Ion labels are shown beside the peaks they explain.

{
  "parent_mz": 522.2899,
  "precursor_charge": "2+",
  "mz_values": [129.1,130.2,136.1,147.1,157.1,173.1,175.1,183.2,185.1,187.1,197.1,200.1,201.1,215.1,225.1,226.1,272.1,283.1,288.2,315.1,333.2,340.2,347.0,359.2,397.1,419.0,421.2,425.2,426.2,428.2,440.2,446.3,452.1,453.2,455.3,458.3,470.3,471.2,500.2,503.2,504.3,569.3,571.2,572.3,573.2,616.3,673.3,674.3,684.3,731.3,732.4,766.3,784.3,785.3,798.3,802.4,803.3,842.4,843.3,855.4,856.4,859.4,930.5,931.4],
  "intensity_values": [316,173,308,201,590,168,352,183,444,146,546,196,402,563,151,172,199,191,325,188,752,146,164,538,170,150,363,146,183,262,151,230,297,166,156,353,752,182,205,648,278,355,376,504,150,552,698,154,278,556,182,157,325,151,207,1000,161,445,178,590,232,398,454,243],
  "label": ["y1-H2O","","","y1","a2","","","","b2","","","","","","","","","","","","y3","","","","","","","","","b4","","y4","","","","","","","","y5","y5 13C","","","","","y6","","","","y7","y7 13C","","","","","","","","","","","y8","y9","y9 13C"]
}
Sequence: LAQDLGIGEK
Estimated confidence: 0.99
Chemical formula: C45H78N12O16
Monoisotopic mass: 1042.5659 Da
Mass error: -0.6 ppm
Intensity explained: 30%
Backbone bonds with an ion: 8 of 9
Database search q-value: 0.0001
Protein: Glycosyl transferase, group 1 (Tery_1135, Q116S7)
Residues: 258-267
Protein's organism: Trichodesmium erythraeum
Measured neutral mass: 1042.565 Da
Residues the ladder does not order: G8-E9

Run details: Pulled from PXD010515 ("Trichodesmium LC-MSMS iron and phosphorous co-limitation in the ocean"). Sample origin: Trichodesmium erythraeum IMS101. Experimental condition: strain: IMS101. Peptides were produced with trypsin as the protease. Instrument used: Orbitrap Fusion. Fragments were measured at unit resolution, so match them within 0.5 m/z.